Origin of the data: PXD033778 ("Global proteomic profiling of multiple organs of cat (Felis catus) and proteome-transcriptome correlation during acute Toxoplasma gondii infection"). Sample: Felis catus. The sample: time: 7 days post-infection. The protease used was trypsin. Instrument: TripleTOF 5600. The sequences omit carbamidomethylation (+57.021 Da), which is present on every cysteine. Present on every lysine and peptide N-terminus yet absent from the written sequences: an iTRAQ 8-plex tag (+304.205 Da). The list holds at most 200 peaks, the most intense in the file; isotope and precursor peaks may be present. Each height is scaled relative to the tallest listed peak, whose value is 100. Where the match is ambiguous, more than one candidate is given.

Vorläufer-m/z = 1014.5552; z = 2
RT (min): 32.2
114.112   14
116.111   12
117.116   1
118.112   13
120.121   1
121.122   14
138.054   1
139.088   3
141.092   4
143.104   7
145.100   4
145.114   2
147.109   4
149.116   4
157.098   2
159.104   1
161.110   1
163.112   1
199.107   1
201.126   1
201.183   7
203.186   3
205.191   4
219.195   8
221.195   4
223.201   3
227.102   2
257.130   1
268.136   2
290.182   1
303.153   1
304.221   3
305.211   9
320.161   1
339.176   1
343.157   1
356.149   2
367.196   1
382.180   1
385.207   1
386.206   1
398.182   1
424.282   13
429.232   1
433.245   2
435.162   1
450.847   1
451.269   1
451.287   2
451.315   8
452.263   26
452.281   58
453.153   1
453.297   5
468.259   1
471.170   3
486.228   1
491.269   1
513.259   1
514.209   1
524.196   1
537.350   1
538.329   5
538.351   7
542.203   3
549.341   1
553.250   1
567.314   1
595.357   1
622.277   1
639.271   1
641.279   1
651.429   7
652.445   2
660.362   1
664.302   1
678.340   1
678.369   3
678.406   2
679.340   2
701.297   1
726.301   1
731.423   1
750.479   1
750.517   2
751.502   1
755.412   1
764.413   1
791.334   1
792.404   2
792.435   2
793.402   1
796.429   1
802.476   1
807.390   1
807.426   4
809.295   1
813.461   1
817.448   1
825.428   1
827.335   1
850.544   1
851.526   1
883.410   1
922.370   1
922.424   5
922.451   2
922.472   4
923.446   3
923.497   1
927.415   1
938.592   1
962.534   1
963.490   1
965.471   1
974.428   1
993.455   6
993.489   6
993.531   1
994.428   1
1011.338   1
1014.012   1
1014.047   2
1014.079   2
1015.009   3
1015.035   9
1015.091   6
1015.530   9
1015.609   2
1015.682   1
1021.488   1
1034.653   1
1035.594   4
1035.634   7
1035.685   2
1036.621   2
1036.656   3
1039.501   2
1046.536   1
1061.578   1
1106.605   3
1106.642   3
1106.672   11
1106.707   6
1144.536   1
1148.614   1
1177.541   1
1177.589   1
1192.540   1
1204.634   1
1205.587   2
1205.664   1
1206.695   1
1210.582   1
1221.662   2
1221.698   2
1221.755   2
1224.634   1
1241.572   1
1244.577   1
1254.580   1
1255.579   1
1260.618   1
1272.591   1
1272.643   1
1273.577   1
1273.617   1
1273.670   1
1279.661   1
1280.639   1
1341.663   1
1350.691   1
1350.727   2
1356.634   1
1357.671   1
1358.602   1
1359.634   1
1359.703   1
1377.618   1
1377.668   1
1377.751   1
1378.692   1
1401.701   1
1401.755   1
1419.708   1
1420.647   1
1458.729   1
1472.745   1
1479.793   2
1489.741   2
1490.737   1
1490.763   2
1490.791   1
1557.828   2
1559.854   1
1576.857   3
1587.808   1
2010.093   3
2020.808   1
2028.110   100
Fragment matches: 451.315: y1, 538.351: y2, 651.429: y3, 750.517: y4, 938.592: y6, 1035.634: y7, 1106.672: y8, 1221.698: y9, 1350.727: y10, 1479.793: y11, 1576.857: y12, 452.281: b1, 549.341: b2, 678.369: b3, 807.426: b4, 922.451: b5, 993.489: b6, 1177.589: b8, 1377.668: b10, 1490.763: b11, 660.362: b3-H2O, 1260.618: b9-H2O, 1472.745: b11-H2O, 424.282: a1, 2028.110: p, 385.207: int PSTV, 471.170: int PEED, 305.211: intact tag, 114.112: reporter, 116.111: reporter, 117.116: reporter, 118.112: reporter, 120.121: reporter, 121.122: reporter
Candidate peptides:
1) FPEEDAPSTVLSK 99%
Mods: only the fixed ones | Elemental formula: C77[13C]14H146N20[15N]2O29 | Precursor mass error: -3.8 ppm | Matched intensity: 50% | Cleavages seen: 12 of 12 | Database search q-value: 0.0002 | Neutral mass: 2027.096 Da | Stretches of unproven order: none